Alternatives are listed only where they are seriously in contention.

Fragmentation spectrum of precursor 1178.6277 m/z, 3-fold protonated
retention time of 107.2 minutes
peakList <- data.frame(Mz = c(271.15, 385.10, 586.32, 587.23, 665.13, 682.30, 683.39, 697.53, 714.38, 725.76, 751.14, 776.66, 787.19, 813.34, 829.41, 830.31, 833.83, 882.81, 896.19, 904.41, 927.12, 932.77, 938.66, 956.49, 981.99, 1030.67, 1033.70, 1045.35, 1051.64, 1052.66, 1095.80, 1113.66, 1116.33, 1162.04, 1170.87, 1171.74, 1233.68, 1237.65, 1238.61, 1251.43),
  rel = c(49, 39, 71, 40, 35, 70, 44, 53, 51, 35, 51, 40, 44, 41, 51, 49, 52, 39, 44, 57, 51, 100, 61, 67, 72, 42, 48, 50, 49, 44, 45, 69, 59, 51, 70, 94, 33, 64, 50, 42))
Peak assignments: nothing assigned
Rank 1: no peptide assigned
Precursor neutral mass: 3532.861 Da

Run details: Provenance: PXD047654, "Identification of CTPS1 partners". Taxonomy: Homo sapiens. Sample conditions: strain: HEK293T; material: cells; extract: GFP-Trap immunoprecipitate, on-bead tryptic digest. Digest: trypsin. MS2 spectra: HCD, acquired on Orbitrap Fusion. Fragment tolerance: 0.5 m/z.